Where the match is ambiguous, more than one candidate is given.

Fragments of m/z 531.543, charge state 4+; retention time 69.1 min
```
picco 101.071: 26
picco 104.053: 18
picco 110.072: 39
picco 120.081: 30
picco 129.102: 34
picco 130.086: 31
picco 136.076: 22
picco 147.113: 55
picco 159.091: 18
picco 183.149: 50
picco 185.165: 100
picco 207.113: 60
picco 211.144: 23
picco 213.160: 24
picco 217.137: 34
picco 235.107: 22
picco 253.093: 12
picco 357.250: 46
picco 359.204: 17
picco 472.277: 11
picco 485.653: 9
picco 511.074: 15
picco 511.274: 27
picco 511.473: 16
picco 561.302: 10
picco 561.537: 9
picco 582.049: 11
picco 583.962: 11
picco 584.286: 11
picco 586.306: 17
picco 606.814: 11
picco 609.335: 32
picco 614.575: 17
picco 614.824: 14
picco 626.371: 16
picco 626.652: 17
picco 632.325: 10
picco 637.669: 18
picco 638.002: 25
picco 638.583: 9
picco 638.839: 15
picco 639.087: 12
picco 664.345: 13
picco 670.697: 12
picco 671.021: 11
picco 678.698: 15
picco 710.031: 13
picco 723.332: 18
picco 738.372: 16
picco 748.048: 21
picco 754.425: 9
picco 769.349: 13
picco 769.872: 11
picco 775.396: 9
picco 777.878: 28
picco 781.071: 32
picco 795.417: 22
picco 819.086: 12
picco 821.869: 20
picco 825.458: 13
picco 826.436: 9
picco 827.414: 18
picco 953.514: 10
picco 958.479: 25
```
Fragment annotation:
  185.165 a2
  147.113 y1
  357.250 y3
  110.072 immonium H
  129.102 y1-18
  609.335 y5
  130.086 y1-17
  101.071 immonium Q
  638.002 y15^3 M+1
  958.479 y7
  213.160 b2
  136.076 immonium Y
  795.417 y6
  637.669 y15^3
  159.091 immonium W
  670.697 y16^3
  472.277 y4
  826.436 b13^2
Candidate: LVQERLVQAQYWHDPIK
Probability: 0.99
Mods: none | Theoretical neutral mass: 2122.1324 Da | Matched intensity: 41% | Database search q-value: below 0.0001 | Precursor neutral mass: 2122.143 Da | Residues the ladder does not order: Q3-Q10, P15-I16

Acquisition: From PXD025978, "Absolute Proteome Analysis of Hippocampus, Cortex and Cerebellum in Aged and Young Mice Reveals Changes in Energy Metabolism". The specimen is from Mus musculus. Label-free total protein approach proteomics comparing young (1 month) and aged (22 month) mouse brains. Hippocampus, frontal cortex and cerebellum from five animals per age group were analysed to assess age-related changes in energy metabolism and neurotransmission proteins. Sample conditions: strain: C57BL/10J; extract: SDS lysate, MED FASP LysC and trypsin digest. Digestion: trypsin. The instrument was Q Exactive HF, and the fragmentation method was HCD.